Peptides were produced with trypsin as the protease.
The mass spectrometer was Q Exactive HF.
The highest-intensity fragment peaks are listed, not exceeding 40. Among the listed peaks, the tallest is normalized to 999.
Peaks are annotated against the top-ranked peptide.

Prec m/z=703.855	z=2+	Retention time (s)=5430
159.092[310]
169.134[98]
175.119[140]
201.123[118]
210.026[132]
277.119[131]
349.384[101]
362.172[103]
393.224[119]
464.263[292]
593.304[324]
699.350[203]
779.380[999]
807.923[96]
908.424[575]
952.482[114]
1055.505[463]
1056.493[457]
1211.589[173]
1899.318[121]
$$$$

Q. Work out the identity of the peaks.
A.
* 175.119 = y1+
* 393.224 = y3+
* 464.263 = y4+
* 593.304 = y5+
* 779.380 = y7+
* 908.424 = y8+

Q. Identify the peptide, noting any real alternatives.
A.
1) DVKREEGEAFAR: almost certain, 99%

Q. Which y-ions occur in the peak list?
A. y1, y3, y4, y5, y7 and y8.

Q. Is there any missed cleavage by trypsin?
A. The sequence shows 2: after K3 and R4.

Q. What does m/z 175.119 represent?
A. The peak at m/z 175.119 is y1+: the last residue (R), charge 1+.

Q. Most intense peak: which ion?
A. That peak, m/z 779.380, is y7+: the last 7 residues (EGEAFAR), charge 1+.